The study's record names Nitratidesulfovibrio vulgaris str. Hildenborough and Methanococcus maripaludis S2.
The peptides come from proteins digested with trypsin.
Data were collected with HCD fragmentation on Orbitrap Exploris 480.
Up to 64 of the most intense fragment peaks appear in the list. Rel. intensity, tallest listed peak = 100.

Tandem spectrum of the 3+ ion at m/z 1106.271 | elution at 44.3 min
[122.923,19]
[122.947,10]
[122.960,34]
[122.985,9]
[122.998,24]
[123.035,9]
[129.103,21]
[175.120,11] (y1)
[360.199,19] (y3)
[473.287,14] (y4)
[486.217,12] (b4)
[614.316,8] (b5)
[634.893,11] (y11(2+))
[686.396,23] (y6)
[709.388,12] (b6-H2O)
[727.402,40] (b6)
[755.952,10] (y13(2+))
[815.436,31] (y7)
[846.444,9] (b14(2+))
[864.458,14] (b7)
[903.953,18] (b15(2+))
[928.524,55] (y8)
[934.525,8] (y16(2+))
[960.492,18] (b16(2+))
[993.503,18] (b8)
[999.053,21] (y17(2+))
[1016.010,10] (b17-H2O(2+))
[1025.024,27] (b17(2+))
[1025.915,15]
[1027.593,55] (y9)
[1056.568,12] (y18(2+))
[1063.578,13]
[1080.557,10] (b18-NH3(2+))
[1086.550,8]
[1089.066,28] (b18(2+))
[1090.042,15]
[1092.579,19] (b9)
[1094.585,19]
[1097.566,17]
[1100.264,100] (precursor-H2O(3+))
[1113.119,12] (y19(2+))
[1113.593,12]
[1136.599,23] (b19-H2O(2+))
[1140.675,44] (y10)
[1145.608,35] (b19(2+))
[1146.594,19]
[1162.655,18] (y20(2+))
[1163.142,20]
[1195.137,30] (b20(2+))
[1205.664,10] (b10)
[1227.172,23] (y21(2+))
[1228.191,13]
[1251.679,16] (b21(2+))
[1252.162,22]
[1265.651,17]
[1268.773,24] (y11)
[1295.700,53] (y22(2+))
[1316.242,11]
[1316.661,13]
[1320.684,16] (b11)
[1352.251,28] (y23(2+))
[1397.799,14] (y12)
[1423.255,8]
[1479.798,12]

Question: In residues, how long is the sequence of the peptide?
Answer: Its length is 28 residues.

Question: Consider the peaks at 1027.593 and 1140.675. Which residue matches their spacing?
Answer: A gap of 113.082 fits leucine or isoleucine (L/I), residue mass 113.084.

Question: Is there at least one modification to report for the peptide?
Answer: No, none.

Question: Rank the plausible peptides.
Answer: ELNEKIHEVLDENKDLEKLVLENVLGQR
Confidence: confident